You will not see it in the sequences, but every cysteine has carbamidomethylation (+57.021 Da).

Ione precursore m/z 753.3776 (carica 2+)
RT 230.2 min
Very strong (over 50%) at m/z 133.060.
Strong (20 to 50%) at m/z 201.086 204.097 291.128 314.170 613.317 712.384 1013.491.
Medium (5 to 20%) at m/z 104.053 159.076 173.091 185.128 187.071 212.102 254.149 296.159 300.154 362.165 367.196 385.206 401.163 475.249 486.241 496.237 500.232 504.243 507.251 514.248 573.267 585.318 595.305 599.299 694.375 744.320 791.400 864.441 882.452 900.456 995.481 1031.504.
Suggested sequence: EAIAEVVSTMLASAN
Match confidence: confident
Other contenders: none found
Mods: none
Theoretical neutral mass: 1504.7443 Da
Backbone bonds with an ion: 12 of 14
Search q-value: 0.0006
Precursor neutral mass: 1504.741 Da
Order not shown by the fragments: E1-A2, S8-T9
Assignments: 104.053: immonium M, 133.060: y1, 159.076: int. AS, 173.091: a2, 185.128: int. AI, 187.071: y2-NH3, 201.086: b2, 204.097: y2, 291.128: y3, 296.159: b3-H2O, 300.154: int. AEV, 314.170: b3, 362.165: y4, 367.196: b4-H2O, 385.206: b4, 475.249: y5, 496.237: b5-H2O, 514.248: b5, 585.318: a6, 595.305: b6-H2O, 613.317: b6, 694.375: b7-H2O, 712.384: b7, 882.452: b9-H2O, 900.456: b9, 1013.491: b10-H2O, 1031.504: b10

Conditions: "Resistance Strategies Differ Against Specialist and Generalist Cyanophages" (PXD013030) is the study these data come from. Experimental condition: organism: Synechococcus; treatment: cyanophage infection. Proteolysis was carried out with trypsin. Run on Q Exactive, fragmented with HCD.